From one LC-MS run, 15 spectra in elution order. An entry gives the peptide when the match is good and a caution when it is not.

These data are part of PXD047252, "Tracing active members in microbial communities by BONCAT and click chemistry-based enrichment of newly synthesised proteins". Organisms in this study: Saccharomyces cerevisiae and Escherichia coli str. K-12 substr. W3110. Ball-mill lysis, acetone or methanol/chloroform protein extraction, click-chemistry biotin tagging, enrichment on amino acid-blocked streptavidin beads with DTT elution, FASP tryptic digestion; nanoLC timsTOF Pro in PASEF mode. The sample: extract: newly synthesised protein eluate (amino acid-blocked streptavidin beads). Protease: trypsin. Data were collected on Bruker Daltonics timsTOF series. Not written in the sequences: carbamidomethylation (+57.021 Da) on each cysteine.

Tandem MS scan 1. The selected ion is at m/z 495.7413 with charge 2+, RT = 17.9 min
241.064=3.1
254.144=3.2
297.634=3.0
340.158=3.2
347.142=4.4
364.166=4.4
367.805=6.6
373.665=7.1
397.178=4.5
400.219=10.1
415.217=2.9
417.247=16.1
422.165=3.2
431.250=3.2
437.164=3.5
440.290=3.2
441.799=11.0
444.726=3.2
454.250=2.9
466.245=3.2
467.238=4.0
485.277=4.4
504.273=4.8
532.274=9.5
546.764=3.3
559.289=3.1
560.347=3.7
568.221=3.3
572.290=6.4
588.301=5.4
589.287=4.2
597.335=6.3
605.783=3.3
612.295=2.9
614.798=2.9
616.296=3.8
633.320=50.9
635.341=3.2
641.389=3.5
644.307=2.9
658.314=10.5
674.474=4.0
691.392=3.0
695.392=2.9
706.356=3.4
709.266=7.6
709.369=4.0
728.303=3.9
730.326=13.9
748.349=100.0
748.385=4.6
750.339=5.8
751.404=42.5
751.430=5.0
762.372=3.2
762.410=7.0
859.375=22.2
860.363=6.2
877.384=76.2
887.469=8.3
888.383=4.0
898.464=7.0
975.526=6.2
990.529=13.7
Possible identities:
  IEDTDLER 0.95
Marked peaks:
748.349  y_6
877.384  y_7
633.320  y_5
859.375  y_7-H2O
417.247  y_3
400.219  y_3-NH3
532.274  y_4
860.363  y_7-NH3
616.296  y_5-NH3

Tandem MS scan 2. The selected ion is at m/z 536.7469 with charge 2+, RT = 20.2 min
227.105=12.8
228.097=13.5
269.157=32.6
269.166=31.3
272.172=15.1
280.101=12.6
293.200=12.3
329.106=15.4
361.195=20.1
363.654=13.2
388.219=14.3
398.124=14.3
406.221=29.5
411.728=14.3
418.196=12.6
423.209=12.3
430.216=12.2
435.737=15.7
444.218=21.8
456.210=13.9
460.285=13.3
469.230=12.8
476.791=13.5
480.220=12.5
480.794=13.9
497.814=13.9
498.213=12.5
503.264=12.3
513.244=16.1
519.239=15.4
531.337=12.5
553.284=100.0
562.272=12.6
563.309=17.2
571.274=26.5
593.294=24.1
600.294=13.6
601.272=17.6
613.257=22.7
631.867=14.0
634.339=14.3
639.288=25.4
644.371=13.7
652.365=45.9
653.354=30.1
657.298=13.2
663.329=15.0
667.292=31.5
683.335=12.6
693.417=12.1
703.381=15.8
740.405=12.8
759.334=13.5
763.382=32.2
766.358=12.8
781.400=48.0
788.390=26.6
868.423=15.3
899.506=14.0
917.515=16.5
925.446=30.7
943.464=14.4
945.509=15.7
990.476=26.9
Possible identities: not identified

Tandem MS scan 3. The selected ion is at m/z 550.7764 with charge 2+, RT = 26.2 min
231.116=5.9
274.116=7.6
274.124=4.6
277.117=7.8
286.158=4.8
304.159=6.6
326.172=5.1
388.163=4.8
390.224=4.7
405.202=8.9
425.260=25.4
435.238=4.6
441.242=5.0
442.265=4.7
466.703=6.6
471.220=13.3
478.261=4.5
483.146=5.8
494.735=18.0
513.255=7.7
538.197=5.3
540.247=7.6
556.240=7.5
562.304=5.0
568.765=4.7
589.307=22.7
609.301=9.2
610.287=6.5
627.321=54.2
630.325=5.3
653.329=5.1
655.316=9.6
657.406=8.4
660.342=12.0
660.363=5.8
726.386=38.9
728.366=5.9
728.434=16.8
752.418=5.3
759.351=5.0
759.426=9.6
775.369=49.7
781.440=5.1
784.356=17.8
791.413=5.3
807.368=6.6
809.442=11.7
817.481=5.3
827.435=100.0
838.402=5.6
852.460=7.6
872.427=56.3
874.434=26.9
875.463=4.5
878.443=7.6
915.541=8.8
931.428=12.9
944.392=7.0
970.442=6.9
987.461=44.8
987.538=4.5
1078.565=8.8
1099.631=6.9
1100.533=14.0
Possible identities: not identified

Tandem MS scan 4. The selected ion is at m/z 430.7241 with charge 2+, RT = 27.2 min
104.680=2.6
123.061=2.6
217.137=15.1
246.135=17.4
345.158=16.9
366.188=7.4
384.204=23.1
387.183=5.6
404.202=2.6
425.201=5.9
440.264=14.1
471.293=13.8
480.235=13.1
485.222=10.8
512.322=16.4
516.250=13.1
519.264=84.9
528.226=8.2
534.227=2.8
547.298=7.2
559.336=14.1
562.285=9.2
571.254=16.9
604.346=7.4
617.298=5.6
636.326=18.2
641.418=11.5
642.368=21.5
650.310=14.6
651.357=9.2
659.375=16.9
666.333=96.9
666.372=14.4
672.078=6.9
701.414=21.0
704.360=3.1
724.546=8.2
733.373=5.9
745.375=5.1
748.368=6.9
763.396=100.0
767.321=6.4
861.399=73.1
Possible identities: no reliable match

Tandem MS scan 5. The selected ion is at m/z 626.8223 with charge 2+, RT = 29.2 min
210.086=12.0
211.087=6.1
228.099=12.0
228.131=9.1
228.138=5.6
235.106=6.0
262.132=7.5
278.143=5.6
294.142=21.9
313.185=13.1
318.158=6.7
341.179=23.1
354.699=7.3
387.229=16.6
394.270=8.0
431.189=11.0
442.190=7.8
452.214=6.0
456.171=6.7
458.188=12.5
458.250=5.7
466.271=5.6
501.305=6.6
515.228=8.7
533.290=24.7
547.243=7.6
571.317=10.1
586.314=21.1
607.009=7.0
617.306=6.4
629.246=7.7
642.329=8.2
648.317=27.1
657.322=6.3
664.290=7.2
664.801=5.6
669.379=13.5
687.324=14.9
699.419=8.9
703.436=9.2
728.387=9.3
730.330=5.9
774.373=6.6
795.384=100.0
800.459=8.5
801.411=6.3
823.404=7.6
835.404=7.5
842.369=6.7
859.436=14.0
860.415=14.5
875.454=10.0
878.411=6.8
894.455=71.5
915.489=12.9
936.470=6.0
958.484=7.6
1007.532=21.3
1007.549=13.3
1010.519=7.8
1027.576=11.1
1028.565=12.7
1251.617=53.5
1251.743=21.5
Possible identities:
  ASSLVFDSVEAK 0.90
Marked peaks:
795.384  y_7
894.455  y_8
648.317  y_6
533.290  y_5
341.179  b_4-H2O
1007.532  y_9
228.099  b_3-H2O

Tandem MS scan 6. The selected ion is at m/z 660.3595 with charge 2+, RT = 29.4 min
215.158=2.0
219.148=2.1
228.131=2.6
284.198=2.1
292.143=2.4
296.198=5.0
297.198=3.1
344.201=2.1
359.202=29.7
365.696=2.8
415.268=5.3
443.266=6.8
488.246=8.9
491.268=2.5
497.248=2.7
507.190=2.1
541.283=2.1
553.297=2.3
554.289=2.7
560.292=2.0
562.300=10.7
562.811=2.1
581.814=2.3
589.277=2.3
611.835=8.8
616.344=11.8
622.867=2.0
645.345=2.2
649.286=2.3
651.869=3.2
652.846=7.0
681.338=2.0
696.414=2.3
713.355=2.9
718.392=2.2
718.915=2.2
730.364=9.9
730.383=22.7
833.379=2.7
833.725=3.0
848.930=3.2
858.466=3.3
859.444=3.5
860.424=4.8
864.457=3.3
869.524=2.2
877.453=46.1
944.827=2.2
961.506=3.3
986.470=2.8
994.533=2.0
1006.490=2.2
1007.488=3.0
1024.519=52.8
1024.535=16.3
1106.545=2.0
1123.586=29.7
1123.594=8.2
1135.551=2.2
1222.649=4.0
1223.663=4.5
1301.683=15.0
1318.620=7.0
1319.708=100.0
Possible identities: unassigned

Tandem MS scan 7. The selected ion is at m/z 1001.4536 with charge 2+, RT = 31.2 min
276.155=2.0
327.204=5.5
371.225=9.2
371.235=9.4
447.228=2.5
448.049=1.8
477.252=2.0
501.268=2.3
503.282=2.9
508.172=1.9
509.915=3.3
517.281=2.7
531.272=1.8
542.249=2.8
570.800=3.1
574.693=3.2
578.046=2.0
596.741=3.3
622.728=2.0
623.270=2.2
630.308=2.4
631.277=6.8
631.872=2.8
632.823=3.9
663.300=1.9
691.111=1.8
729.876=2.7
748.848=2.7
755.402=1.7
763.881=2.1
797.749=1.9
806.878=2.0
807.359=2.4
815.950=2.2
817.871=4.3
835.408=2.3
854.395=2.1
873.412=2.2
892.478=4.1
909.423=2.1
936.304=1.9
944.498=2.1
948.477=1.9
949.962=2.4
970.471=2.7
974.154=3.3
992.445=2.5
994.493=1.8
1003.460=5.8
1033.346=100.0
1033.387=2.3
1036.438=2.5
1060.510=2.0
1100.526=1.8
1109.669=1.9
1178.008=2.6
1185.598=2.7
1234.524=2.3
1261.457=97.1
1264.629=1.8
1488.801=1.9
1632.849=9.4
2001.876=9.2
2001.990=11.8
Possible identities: none found

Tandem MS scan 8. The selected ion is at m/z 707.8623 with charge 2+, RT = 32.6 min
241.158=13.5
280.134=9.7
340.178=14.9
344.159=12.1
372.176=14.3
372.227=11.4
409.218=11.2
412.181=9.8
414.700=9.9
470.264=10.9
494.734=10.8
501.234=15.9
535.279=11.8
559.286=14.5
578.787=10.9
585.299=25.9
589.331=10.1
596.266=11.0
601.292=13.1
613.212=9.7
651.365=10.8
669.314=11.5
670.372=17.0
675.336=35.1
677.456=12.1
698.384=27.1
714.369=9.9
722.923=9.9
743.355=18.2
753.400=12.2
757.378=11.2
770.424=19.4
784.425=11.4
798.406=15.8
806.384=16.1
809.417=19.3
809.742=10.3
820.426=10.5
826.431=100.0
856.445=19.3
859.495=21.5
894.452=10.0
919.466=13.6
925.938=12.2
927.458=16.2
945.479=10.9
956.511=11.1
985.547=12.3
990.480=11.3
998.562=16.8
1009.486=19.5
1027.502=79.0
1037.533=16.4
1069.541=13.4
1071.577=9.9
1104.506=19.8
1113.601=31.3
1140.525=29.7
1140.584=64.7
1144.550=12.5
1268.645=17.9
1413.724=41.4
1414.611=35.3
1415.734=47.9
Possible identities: no confident match

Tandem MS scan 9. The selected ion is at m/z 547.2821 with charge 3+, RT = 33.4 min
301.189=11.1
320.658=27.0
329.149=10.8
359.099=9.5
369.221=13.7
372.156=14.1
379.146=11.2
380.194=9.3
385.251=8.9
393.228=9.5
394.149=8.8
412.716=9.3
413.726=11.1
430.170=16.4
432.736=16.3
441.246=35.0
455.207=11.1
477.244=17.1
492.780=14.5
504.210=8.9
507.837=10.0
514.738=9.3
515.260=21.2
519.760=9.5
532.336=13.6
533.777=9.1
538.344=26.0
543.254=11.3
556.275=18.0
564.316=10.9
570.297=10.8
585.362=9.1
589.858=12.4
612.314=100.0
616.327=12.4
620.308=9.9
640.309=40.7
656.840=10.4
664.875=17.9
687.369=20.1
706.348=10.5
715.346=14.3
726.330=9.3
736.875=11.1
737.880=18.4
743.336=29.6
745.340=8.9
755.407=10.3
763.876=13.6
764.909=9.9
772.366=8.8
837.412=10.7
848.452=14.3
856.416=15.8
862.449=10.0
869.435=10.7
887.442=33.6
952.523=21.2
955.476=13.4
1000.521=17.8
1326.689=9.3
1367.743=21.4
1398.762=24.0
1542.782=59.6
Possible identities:
  LEESASAAPIPNDIGR 0.45
Marked peaks:
441.246  y_8^2
952.523  y_9
556.275  y_5-H2O
432.736  y_8-NH3^2
856.416  b_9
763.876  y_15^2

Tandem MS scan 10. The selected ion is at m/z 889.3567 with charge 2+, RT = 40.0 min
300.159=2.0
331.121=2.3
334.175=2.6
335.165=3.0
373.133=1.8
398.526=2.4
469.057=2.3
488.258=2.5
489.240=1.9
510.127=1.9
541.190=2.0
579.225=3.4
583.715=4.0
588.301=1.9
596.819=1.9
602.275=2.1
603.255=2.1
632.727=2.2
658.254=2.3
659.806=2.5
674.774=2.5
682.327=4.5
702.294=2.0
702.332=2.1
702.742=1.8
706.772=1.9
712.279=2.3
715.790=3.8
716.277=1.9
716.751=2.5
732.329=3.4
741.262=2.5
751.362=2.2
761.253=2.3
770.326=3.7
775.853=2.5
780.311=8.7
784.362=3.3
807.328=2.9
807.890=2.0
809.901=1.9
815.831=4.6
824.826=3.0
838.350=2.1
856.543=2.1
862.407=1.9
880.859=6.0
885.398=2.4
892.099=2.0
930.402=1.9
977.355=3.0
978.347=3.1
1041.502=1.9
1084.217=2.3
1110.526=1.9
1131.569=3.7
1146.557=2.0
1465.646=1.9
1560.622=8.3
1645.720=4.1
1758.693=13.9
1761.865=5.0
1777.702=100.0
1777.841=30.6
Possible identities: no peptide assigned

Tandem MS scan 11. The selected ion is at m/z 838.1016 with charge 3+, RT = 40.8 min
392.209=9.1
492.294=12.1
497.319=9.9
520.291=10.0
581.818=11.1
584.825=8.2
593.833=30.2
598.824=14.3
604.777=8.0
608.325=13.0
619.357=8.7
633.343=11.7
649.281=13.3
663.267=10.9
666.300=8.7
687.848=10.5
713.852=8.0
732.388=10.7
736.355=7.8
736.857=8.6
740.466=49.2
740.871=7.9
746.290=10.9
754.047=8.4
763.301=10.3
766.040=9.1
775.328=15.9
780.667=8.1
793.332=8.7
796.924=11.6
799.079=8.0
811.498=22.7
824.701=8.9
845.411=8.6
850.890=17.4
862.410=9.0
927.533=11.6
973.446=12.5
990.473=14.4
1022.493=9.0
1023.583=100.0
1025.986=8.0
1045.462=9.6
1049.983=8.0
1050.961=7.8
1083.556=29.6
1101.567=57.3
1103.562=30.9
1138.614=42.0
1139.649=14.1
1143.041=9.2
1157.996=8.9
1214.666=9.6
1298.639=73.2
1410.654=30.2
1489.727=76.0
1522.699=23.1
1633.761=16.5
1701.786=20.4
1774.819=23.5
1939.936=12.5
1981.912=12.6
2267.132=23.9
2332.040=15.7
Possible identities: unidentified

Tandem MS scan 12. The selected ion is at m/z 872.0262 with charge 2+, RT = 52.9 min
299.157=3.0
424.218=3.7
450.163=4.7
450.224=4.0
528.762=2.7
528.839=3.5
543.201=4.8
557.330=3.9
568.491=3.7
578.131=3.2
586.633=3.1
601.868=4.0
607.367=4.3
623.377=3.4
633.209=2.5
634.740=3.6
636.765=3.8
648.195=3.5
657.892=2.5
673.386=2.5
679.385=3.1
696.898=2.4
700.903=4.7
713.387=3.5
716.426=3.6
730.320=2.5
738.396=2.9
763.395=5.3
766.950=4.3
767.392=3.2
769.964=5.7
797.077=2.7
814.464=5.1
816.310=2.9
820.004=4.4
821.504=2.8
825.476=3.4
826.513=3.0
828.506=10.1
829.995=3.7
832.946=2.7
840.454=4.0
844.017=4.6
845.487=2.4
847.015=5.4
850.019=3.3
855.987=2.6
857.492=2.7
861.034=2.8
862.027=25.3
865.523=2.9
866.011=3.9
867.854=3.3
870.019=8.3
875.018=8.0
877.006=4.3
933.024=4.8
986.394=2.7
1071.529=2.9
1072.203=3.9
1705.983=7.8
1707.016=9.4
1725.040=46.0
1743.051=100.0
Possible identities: unassigned

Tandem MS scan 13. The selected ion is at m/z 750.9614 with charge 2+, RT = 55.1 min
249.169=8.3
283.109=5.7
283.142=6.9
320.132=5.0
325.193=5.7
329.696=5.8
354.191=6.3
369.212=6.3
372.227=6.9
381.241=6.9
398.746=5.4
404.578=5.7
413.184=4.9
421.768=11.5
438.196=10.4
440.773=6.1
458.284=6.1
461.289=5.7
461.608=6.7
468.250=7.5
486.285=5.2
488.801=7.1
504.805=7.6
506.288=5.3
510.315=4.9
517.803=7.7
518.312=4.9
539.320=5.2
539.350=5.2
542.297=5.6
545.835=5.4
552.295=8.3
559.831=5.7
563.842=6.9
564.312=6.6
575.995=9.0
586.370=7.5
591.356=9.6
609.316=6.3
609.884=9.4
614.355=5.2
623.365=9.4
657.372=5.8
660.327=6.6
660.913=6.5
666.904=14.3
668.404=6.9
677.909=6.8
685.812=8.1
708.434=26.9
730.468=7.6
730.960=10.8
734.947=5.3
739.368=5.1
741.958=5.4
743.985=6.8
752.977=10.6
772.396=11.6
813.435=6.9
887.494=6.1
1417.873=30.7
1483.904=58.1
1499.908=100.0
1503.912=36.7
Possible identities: not identified

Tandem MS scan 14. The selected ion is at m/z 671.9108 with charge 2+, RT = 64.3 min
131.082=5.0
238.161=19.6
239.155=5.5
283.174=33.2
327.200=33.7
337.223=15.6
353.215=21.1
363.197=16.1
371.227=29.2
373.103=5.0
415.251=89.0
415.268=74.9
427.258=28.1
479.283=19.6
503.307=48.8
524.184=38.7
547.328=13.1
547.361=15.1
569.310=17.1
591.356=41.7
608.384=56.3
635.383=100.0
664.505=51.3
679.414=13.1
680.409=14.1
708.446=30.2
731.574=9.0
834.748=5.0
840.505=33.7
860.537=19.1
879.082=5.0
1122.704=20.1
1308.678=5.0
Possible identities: unidentified

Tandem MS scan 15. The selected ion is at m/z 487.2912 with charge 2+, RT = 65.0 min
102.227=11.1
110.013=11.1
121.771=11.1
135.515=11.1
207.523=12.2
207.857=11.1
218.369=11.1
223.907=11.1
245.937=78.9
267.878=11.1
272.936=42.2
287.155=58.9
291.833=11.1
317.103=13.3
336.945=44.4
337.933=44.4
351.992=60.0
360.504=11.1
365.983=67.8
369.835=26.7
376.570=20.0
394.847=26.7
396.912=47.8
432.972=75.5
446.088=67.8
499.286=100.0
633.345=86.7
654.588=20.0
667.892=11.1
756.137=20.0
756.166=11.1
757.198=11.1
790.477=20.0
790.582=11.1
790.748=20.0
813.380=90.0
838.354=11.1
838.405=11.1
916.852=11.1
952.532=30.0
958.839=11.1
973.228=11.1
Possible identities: no reliable match